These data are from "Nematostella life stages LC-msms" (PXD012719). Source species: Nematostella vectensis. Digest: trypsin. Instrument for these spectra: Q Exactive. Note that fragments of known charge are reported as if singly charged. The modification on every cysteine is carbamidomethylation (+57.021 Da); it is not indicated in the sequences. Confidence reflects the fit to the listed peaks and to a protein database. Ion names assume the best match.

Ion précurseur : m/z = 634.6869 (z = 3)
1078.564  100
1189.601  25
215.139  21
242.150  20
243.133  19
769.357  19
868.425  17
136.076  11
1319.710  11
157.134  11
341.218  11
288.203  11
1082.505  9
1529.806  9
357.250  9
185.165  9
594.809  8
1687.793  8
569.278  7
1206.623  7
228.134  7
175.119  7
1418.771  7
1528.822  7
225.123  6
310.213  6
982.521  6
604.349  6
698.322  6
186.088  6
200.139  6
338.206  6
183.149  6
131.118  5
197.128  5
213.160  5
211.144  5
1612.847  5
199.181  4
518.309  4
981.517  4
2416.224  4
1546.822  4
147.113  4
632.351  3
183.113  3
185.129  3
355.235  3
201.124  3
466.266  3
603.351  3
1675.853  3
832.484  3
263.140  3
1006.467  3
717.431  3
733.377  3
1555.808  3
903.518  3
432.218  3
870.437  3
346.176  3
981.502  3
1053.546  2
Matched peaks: 175.12 (y1), 183.15 (int(PL-CO)), 185.17 (int(VI-CO)), 200.14 (int(QV-CO)), 211.14 (int(PL)), 213.16 (int(VI)), 215.14 (a2), 225.12 (b2-H2O), 228.13 (int(QV)), 242.15 (int(IQ)), 243.13 (b2), 310.21 (int(PLV)), 338.21 (b3-H2O), 341.22 (int(IQV)), 355.24 (int(LIQ)), 432.22 (y3), 466.27 (b4-H2O), 569.28 (y4), 594.81 (y10-H2O²⁺), 698.32 (y5), 769.36 (y6), 868.43 (y7), 903.52 (b8-H2O), 981.52 (y8), 1078.56 (y9), 1189.60 (y10-NH3), 1206.62 (y10), 1319.71 (y11), 1418.77 (y12), 1528.82 (y13-H2O), 1529.81 (y13-NH3), 1546.82 (y13)
Suggested sequence: ELIQVIQPLVAEHQER - secure
Modified residues: none | Chemical formula: C84H140N24O26 | Theoretical neutral mass: 1901.0371 Da | Intensity explained: 71% | Protein: Tryptophan--tRNA ligase, cytoplasmic (NEMVEDRAFT_v1g217048, A7ST23) | Protein positions: 358-373 | Stretches of unproven order: E1-L2, Q14-E15